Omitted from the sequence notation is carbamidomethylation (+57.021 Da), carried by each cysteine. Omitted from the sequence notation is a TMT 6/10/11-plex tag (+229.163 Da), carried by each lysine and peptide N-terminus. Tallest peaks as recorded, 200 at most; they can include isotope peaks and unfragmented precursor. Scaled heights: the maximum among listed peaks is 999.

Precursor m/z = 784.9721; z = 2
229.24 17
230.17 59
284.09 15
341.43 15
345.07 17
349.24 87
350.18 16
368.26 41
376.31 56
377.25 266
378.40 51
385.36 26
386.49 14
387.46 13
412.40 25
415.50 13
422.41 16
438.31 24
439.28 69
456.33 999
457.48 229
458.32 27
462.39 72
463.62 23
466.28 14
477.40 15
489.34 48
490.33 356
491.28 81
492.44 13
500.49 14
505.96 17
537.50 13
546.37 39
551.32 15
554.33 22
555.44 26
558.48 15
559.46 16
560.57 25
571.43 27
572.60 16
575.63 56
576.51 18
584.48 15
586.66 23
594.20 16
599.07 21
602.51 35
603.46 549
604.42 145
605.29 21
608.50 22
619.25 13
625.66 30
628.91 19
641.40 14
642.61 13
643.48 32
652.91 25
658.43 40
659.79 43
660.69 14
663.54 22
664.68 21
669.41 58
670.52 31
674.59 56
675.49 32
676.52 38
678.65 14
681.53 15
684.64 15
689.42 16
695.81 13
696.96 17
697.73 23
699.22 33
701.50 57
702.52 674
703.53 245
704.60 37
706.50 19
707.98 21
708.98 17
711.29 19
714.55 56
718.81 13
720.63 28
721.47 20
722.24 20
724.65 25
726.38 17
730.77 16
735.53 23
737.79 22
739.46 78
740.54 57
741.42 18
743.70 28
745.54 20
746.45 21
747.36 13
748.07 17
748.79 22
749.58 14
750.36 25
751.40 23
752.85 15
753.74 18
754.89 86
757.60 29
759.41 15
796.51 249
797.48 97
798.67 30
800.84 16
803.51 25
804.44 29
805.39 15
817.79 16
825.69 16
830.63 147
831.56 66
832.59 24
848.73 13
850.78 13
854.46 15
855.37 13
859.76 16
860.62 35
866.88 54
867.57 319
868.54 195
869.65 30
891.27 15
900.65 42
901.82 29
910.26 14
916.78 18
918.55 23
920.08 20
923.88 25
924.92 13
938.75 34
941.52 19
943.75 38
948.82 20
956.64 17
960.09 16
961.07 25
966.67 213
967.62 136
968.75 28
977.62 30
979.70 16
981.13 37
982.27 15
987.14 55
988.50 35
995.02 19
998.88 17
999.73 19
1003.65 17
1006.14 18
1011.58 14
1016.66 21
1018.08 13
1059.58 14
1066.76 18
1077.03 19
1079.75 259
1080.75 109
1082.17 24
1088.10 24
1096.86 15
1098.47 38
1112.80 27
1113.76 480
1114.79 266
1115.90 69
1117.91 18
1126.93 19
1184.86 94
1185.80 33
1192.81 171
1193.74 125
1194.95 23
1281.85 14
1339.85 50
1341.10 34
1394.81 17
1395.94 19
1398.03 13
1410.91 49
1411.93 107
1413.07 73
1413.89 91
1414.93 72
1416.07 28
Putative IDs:
* FILVAGPADAPIR, probability 99%
Chemical formula: C71[13C]4H122N17[15N]O18 | Precursor mass error: +0.5 ppm | Cleavages seen: 9 of 12 | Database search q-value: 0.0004 | From protein: Uncharacterized protein (PCAL00307_LOCUS428, A0A7S3ZJB4) | Position in protein: 145-157 | Species: Pelagomonas calceolata | Order taken from the database: P7-A8, P11-R13
Annotated peaks: 456.33 y4, 702.52 b4, 603.46 b3, 1113.76 b9, 490.33 b2, 867.57 y9, 1114.79 b9 13C, 377.25 b1, 1079.75 y11, 796.51 y8, 703.53 b4 13C, 457.48 y4 13C, 966.67 y10, 868.54 y9 13C, 1192.81 y12, 830.63 b6, 604.42 b3 13C, 967.62 y10 13C, 1193.74 y12 13C, 1080.75 y11 13C, 797.48 y8 13C, 1184.86 b10, 349.24 a1, 491.28 b2 13C, 739.46 y7, 462.39 a2, 831.56 b6 13C, 674.59 a4, 378.40 b1 13C, 1185.80 b10 13C, 571.43 y5, 385.36 y3, 554.33 y5-NH3, 745.54 a5

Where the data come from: The biological source of the sample is Pelagomonas calceolata. Sample details: strain: CCMP1756; material: cells; medium: Aquil synthetic seawater; mixed conditions: iron replete, deplete and resupply at high and low light, day and night, plus pooled reference; fraction: 9. The digest was prepared with trypsin. Acquired on LTQ Orbitrap Velos with CID. MS2 resolution: low (0.5 m/z tolerance).